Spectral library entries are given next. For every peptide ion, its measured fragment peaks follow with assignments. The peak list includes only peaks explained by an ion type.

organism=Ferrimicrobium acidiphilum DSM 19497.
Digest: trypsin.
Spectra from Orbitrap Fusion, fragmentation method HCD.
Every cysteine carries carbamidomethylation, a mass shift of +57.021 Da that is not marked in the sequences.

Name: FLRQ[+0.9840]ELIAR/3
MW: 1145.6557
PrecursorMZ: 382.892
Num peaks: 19
120.081 69 immonium F
158.093 3 y1-NH3
175.119 22 y1
180.125 4 y3^2
229.129 10 y2-NH3
233.164 13 a2
246.156 38 y2
359.241 47 y3
435.251 7 y7-NH3^2
443.761 54 y7^2
472.328 10 y4
491.300 6 y8-H2O^2
500.302 100 y8^2
528.283 9 internal-LRQ[+0.9840]E
546.304 7 b4
647.354 15 a5
675.348 42 b5
730.405 6 y6
788.433 15 b6
ID confidence: 0.99

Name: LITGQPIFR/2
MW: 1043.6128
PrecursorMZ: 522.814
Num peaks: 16
101.071 2 immonium Q
159.075 2 internal-TG
175.119 4 y1
199.180 40 a2
227.175 12 b2
287.134 3 internal-TGQ
322.191 5 y2
328.222 3 b3
513.809 4 p-H2O^2
515.297 4 y4-NH3
532.325 25 y4
660.383 4 y5
717.405 16 y6
801.434 3 y7-NH3
818.453 100 y7
931.539 6 y8
ID confidence: 0.99

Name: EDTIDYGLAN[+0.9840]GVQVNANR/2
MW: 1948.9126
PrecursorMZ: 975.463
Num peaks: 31
175.119 3 y1
245.078 3 b2
328.115 14 b3-H2O
330.165 5 internal-DTI
346.124 15 b3
360.198 6 y3
431.212 4 a4
441.199 7 b4-H2O
459.209 3 b4
474.242 21 y4
556.225 14 b5-H2O
573.309 11 y5
574.237 10 b5
701.370 16 y6
719.294 9 b6-H2O
737.296 8 b6
776.313 11 b7-H2O
794.324 12 b7
800.438 8 y7
857.459 32 y8
879.415 4 a8
889.404 9 b8-H2O
907.411 14 b8
972.487 81 y9
978.444 5 b9
1043.523 100 y10
1156.605 17 y11
1196.606 6 y12-NH3
1213.626 92 y12
1376.692 36 y13
1491.717 53 y14
ID confidence: 0.99